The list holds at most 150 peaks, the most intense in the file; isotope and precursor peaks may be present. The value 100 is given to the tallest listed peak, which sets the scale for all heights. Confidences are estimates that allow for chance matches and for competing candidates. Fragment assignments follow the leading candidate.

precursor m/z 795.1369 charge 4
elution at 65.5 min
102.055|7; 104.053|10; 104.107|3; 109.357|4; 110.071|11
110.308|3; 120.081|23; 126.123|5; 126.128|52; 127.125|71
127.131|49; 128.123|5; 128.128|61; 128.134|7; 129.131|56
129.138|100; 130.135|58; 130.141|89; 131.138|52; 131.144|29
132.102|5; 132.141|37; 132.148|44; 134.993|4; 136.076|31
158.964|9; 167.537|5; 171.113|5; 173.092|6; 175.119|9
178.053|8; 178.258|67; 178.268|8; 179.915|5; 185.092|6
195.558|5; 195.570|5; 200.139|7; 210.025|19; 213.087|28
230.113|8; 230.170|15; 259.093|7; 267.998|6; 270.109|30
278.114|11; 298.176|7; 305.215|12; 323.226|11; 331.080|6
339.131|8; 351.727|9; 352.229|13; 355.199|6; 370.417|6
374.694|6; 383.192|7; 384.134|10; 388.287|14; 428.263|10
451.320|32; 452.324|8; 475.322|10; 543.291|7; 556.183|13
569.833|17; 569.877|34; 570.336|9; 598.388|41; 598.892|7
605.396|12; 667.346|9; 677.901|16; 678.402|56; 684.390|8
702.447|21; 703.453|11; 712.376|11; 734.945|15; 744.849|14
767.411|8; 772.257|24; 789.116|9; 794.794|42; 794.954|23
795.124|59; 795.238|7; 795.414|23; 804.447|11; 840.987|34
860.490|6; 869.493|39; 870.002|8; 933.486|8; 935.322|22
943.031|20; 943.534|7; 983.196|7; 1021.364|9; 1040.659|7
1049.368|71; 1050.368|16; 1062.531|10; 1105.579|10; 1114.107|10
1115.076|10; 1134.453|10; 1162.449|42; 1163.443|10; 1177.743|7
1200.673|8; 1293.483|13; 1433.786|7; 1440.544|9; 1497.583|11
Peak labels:
* 451.320 = y1
* 569.877 = y5^2
* 598.388 = y6^2
* 678.402 = y7^2
* 734.945 = y8^2
* 840.987 = y10^2
* 869.493 = y11^2
* 943.031 = y12^2
* 384.134 = b3
* 556.183 = b5
* 772.257 = b7
* 935.322 = b8
* 1049.368 = b9
* 1162.449 = b10
* 1293.483 = b11
* 1497.583 = b13
* 860.490 = y11-H2O^2
* 1021.364 = a9
* 1134.453 = a10
* 185.092 = int(PD-CO)
* 213.087 = int(PD)
* 270.109 = int(GPD)
* 278.114 = int(YN)
* 383.192 = int(GPDI)
* 102.055 = imm(E)
* 104.053 = imm(M)
* 110.071 = imm(H)
* 120.081 = imm(F)
* 136.076 = imm(Y)
* 305.215 = intact tag
* 126.123 = reporter ion
* 126.128 = reporter ion
* 127.125 = reporter ion
* 127.131 = reporter ion
* 128.123 = reporter ion
* 128.128 = reporter ion
* 128.134 = reporter ion
* 129.131 = reporter ion
* 129.138 = reporter ion
* 130.135 = reporter ion
* 130.141 = reporter ion
* 131.138 = reporter ion
* 131.144 = reporter ion
* 132.141 = reporter ion
* 132.148 = reporter ion
* 452.324 = y1 13C
* 598.892 = y6^2 13C
* 870.002 = y11^2 13C
* 943.534 = y12^2 13C
* 1050.368 = b9 13C
* 1163.443 = b10 13C
Peptide: DMHGDSEYNIMFGPDIC[Carbamidomethyl]GPGTK[TMTpro]K[TMTpro]
How sure: secure
Alternatives: -
Modified residues: carbamidomethylation on C17, a TMTpro tag on K22 and a TMTpro tag on K23
Molecular formula: C125[13C]14H215N31[15N]4O43S3
Calculated mass: 3176.5226 Da
Precursor mass error: -1.3 ppm
Bond coverage: 14 of 22
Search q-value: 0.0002
Protein match: Calreticulin (Calr, P14211)
Location: 121-143

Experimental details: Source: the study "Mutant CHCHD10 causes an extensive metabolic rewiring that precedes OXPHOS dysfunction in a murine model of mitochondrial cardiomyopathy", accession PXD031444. The specimen is from Mus musculus. Sample conditions: material: heart. Protein cleavage by trypsin. The peptide ions were fragmented by HCD; the mass spectrometer was Orbitrap Fusion Lumos.